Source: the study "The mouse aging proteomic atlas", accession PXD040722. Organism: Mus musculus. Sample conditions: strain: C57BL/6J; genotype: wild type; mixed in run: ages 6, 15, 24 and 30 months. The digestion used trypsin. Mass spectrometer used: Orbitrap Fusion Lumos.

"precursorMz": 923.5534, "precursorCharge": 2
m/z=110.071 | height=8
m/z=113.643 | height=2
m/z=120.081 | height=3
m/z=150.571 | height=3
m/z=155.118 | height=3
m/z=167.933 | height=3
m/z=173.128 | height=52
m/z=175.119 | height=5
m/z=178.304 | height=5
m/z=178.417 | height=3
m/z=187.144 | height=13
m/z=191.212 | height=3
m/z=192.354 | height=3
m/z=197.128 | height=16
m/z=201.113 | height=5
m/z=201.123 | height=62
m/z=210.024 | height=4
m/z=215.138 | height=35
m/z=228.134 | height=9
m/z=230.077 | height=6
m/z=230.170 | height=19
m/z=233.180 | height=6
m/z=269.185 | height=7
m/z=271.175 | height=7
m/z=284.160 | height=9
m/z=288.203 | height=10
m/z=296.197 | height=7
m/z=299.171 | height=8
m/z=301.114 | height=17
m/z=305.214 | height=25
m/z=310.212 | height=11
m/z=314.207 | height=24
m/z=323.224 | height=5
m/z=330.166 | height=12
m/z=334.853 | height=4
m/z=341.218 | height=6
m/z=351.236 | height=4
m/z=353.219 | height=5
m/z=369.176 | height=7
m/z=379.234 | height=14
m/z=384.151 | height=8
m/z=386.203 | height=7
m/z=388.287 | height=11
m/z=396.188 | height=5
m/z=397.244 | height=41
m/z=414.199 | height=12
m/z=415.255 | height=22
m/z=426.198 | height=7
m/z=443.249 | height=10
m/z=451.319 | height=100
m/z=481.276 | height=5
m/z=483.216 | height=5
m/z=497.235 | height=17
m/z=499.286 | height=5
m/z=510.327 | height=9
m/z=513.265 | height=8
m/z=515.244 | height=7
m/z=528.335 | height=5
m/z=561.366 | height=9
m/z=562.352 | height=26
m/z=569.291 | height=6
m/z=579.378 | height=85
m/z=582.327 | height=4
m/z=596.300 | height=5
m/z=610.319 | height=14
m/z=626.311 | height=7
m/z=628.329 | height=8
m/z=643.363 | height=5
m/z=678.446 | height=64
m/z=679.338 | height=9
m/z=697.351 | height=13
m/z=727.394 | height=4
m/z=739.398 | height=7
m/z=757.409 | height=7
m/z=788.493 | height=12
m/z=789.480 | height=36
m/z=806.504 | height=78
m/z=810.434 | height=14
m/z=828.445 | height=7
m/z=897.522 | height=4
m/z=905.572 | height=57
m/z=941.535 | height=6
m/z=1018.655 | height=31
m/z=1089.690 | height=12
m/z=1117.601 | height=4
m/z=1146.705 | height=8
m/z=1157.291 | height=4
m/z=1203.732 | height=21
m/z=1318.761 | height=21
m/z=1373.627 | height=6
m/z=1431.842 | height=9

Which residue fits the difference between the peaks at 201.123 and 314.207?
The residue mass of leucine or isoleucine (L/I) is 113.084, which matches the gap of 113.084.

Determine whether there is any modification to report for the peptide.
Yes, as follows: a TMTpro tag on K15.

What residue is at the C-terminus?
Lysine [K].

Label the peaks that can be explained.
[(173.128, "a2"), (187.144, "internal IT-28"), (197.128, "internal IT-18"), (201.123, "b2"), (215.138, "internal IT"), (228.134, "internal VQ"), (230.077, "internal DGG"), (296.197, "b3-18"), (299.171, "internal GGAL"), (301.114, "internal DGGA"), (305.214, "intact tag"), (314.207, "b3"), (330.166, "internal TLD"), (341.218, "internal LVQ"), (397.244, "b4-18"), (415.255, "b4"), (443.249, "internal ITLD"), (451.319, "y1"), (510.327, "b5-18"), (528.335, "b5"), (561.366, "y2-18"), (562.352, "y2-17"), (579.378, "y2"), (643.363, "b6"), (678.446, "y3"), (739.398, "b8-18"), (757.409, "b8"), (788.493, "y4-18"), (789.480, "y4-17"), (806.504, "y4"), (810.434, "b9-18"), (828.445, "b9"), (905.572, "y5"), (941.535, "b10"), (1018.655, "y6"), (1089.690, "y7"), (1146.705, "y8"), (1203.732, "y9"), (1318.761, "y10"), (1431.842, "y11")]

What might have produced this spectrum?
SIITLDGGALVQVQK[TMTpro], very strong

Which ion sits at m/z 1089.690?
The ion at m/z 1089.690 is y7, corresponding to the last 7 residues (ALVQVQK), charge 1+.

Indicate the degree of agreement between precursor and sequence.
The theoretical m/z is 923.5521, which gives an error of +1.4 ppm.

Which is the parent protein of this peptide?
Fatty acid-binding protein, adipocyte (Fabp4, P04117), residues 83 to 97.